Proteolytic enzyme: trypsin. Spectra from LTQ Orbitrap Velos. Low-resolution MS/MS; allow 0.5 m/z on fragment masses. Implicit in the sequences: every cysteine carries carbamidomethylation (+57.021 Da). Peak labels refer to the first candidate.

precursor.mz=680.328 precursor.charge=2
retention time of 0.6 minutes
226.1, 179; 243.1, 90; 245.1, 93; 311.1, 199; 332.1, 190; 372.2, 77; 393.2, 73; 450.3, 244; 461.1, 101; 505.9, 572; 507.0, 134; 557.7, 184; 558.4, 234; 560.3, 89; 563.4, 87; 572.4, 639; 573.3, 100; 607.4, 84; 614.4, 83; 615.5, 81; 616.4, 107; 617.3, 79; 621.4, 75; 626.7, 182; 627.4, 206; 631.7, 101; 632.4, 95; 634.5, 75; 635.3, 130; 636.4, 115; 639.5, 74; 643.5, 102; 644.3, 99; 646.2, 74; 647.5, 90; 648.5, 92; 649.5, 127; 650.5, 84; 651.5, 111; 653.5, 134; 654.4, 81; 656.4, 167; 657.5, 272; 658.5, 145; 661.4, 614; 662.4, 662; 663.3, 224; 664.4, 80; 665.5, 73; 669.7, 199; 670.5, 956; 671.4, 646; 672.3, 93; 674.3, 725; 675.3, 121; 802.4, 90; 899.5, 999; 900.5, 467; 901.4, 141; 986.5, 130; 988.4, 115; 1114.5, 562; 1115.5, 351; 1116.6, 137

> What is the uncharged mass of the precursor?
Neutral mass: 1358.641 Da; formula: (m/z − 1.00728) × 2.

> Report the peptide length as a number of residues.
Length: 12 residues.

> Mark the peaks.
y3: 393.2
y6: 674.3
y7: 802.4
y8: 899.5
y8++: 450.3
y10++: 572.4
b3: 332.1
b4: 461.1
y2-NH3: 245.1
y9-H2O++: 505.9
y6 isotope: 675.3
y8 isotope: 900.5

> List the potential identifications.
#1 SEDEPKPALMSR (99%)

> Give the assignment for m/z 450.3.
The peak at m/z 450.3 is y8++: the last 8 residues (PKPALMSR), charge 2+.

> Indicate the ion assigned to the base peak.
m/z 899.5 is assigned as y8, that is, the last 8 residues (PKPALMSR), charge 1+.

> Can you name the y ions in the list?
y3, y6, y7, y8 and y10.

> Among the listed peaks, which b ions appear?
b3 and b4.